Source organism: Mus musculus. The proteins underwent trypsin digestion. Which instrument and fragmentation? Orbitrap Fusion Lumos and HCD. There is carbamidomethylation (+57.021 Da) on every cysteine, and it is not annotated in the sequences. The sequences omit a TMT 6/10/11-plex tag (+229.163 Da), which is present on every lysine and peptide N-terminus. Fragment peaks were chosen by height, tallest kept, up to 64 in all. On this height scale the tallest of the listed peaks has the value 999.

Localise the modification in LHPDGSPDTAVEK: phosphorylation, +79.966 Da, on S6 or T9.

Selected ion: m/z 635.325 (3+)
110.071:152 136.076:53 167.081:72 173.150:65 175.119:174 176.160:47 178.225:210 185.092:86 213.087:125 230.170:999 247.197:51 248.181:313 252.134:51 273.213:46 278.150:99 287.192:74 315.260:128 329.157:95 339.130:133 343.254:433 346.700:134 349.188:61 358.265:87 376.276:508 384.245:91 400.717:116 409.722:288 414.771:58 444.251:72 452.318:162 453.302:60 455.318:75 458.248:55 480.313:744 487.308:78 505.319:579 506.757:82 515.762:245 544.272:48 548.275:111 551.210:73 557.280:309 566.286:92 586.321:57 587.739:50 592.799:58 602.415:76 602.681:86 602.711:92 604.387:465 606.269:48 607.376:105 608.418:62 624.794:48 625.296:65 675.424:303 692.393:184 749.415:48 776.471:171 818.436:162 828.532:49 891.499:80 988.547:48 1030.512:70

The site of modification is S6; the peptide is LHPDGS(+79.97)PDTAVEK. Looking at y5 at 776.471, y6 at 891.499 and y7 at 988.547, the match is with S6, not with T9.

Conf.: 99%
Labelled peaks: {"imm. H": 110.07, "internal-PD-CO": 185.09, "internal-PD": 213.09, "tag ion": 230.17, "a1": 315.26, "b1": 343.25, "b4++": 346.70, "y1-H2O": 358.27, "y1": 376.28, "b6-H3PO4++": 409.72, "a2": 452.32, "b7-H3PO4++": 458.25, "b2": 480.31, "y2-H2O": 487.31, "y2": 505.32, "b8-H3PO4++": 515.76, "b9-H3PO4++": 566.29, "y3": 604.39, "b9-H2O++": 606.27, "y4": 675.42, "b4": 692.39, "b5": 749.42, "y5": 776.47, "b6-H3PO4": 818.44, "y6": 891.50, "y7": 988.55, "b8-H3PO4": 1030.51}